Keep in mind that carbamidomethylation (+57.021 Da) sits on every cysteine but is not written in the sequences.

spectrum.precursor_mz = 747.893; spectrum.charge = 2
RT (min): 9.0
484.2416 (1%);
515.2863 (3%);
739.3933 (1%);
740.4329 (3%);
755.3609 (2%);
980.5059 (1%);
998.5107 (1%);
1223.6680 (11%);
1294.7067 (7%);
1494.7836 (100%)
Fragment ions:
y5: 515.29
y7 +PK: 740.43
y9 +EE: 998.51
y11 +PK: 1223.67
y12 +A: 1294.71
b7: 755.36
b9 +PK: 980.51
precursor: 1494.78
internal PKEE: 484.24
Sequence: AEAPKEEPKPAEAK, 0.90
Modifications: none; Explained intensity: 99%; From protein: Acetyltransferase component of pyruvate dehydrogenase complex (aceF, Q57D12); Observed mass: 1493.771 Da

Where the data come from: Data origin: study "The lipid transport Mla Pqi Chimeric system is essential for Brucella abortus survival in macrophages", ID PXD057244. The sample under study is from Brucella abortus. Sample conditions: material: cell lysate; extract: Strep-tag affinity pull-down of MpcA (MagStrep XT beads). The enzyme used for digestion was trypsin. Spectra were acquired on timsTOF Pro.